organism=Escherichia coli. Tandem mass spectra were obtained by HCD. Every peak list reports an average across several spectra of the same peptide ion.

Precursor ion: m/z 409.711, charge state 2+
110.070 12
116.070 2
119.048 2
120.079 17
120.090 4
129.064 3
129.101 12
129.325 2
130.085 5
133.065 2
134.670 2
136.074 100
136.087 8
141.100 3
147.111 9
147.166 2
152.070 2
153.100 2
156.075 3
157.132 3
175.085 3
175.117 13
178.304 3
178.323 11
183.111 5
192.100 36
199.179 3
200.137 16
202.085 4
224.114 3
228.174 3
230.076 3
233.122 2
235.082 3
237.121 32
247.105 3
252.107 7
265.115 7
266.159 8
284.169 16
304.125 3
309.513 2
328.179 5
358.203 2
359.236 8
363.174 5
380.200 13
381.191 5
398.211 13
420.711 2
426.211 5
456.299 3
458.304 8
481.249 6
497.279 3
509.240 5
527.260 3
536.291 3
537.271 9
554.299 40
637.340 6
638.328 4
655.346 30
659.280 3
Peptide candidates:
1. YTGVNHK: 0.99
Mods: none
Chemical formula: C36H55N11O11
Protein match: Elongation factor G (fusA, P0A6M8)
Location: 33-39
Species: Escherichia coli
Residues the ladder does not order: none
Ion assignments: {"110.070": "immonium H", "129.101": "y1-H2O+", "130.085": "y1-NH3+", "136.074": "immonium Y", "147.111": "y1+", "224.114": "internal NH-CO", "237.121": "a2+", "247.105": "b2-H2O+", "252.107": "internal NH", "265.115": "b2+", "266.159": "y2-H2O+", "284.169": "y2+", "304.125": "b3-H2O+", "328.179": "y6++", "380.200": "y3-H2O+", "398.211": "y3+", "497.279": "y4+", "537.271": "y5-NH3+", "554.299": "y5+", "637.340": "y6-H2O+", "655.346": "y6+"}